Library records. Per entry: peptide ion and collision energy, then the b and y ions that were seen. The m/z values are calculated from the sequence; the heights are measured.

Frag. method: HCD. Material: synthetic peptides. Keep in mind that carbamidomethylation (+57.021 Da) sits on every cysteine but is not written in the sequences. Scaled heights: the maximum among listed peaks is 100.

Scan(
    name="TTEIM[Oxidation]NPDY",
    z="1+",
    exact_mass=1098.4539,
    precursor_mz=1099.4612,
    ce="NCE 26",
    data=[(203.10, 3.0, "b2"), (297.11, 4.0, "y2"), (332.15, 19.0, "b3"), (394.16, 70.0, "y3"), (445.23, 24.0, "b4"), (508.20, 69.0, "y4"), (592.26, 55.0, "b5"), (655.24, 57.0, "y5"), (706.31, 100.0, "b6"), (768.32, 19.0, "y6"), (803.36, 8.0, "b7"), (897.37, 6.0, "y7"), (918.39, 15.0, "b8"), (998.41, 2.0, "y8")]
)

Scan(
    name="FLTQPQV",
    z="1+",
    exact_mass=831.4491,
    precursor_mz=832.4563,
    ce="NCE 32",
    data=[(246.14, 11.0, "y2"), (261.16, 23.0, "b2"), (343.20, 100.0, "y3"), (362.21, 7.0, "b3"), (471.26, 2.0, "y4"), (490.27, 3.0, "b4")]
)

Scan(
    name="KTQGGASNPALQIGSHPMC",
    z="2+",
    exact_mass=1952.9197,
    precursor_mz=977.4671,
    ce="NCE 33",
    data=[(179.05, 25.0, "y1"), (230.15, 5.0, "b2"), (310.09, 24.0, "y2"), (358.21, 5.0, "b3"), (407.14, 100.0, "y3"), (421.21, 3.0, "b9^2"), (456.73, 4.0, "b10^2"), (472.25, 4.0, "b5"), (513.27, 5.0, "b11^2"), (543.29, 11.0, "b6"), (544.20, 17.0, "y4"), (605.79, 3.0, "y11^2"), (630.32, 9.0, "b7"), (631.23, 7.0, "y5"), (688.25, 35.0, "y6"), (744.36, 36.0, "b8"), (774.40, 11.0, "b16^2"), (801.34, 24.0, "y7"), (822.93, 3.0, "b17^2"), (888.45, 4.0, "b18^2"), (912.45, 12.0, "b10"), (913.42, 5.0, "y18^2"), (929.40, 12.0, "y8"), (1025.54, 17.0, "b11"), (1042.48, 14.0, "y9"), (1113.52, 5.0, "y10"), (1153.60, 15.0, "b12"), (1210.57, 48.0, "y11"), (1266.68, 9.0, "b13"), (1323.70, 5.0, "b14"), (1324.61, 8.0, "y12"), (1410.73, 8.0, "b15"), (1411.65, 10.0, "y13"), (1482.68, 3.0, "y14"), (1539.70, 4.0, "y15"), (1547.79, 14.0, "b16"), (1596.73, 8.0, "y16"), (1825.83, 3.0, "y18")]
)